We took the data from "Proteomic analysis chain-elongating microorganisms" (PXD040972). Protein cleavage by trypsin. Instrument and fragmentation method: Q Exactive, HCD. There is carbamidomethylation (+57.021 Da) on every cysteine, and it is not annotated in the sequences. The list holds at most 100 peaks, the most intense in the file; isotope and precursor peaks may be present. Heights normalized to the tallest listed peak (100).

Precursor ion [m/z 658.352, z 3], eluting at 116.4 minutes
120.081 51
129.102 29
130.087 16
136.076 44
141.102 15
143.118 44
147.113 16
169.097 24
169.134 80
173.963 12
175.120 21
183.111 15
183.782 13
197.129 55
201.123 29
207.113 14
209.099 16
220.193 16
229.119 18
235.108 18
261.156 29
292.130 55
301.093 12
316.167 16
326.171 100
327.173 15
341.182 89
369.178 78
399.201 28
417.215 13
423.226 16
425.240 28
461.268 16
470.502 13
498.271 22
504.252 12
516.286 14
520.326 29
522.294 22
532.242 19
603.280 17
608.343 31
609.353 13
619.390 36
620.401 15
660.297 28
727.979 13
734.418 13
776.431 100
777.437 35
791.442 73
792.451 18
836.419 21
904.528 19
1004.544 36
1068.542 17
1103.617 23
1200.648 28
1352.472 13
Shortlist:
* (pyro)-QSAVYAGLPVEVPAFTVNK - high, 99%
Modifications: cyclisation to pyroglutamate on the N-terminus
Molecular formula: C92H141N21O27
Monoisotopic mass: 1972.0306 Da
Matched intensity: 53%
Stretches of unproven order: Q1-V4, L8-P9, E11-V12, P13-A14, T16-V17
Assigned peaks: 776.431 (y_7) | 326.171 (internal PVE) | 341.182 (a_4) | 369.178 (b_4) | 292.130 (internal YAG) | 120.081 (immonium F) | 136.076 (immonium Y) | 1004.544 (y_9) | 777.437 (y_7 13C) | 608.343 (y_5) | 129.102 (y_1-H2O) | 261.156 (y_2) | 425.240 (internal PVEV) | 660.297 (b_7) | 1103.617 (y_10) | 522.294 (internal PVEVP) | 532.242 (b_5) | 603.280 (b_6) | 316.167 (internal PAF) | 130.087 (y_1-NH3) | 147.113 (y_1) | 461.268 (y_4) | 327.173 (internal PVE 13C) | 516.286 (internal PAFTV) | 417.215 (internal PAFT)